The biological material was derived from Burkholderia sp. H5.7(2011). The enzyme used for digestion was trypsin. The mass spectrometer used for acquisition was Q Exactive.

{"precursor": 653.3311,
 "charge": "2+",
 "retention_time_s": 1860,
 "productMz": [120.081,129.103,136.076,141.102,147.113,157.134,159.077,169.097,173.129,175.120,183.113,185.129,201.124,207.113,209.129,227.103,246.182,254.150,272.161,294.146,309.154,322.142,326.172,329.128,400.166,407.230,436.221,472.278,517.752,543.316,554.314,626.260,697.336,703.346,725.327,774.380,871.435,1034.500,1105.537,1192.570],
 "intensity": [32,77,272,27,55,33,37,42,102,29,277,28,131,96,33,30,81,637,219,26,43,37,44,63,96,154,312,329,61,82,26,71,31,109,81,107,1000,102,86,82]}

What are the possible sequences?
  ISAYPAC(+57.02)APEVK | almost certain, 99%

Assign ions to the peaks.
147.113: y1 | 246.182: y2 | 472.278: y4 | 543.316: y5 | 703.346: y6 | 774.380: y7 | 871.435: y8 | 436.221: y8++ | 1034.500: y9 | 517.752: y9++ | 1105.537: y10 | 1192.570: y11 | 201.124: b2 | 272.161: b3 | 129.103: y1-H2O | 183.113: b2-H2O | 254.150: b3-H2O | 173.129: a2 | 141.102: internal-PA-CO | 159.077: internal-SA | 169.097: internal-PA | 227.103: internal-PE | 322.142: internal-SAY | 326.172: internal-PEV | 329.128: internal-PAC(+57.02) | 400.166: internal-PAC(+57.02)A | 626.260: internal-PAC(+57.02)APE | 136.076: imm Y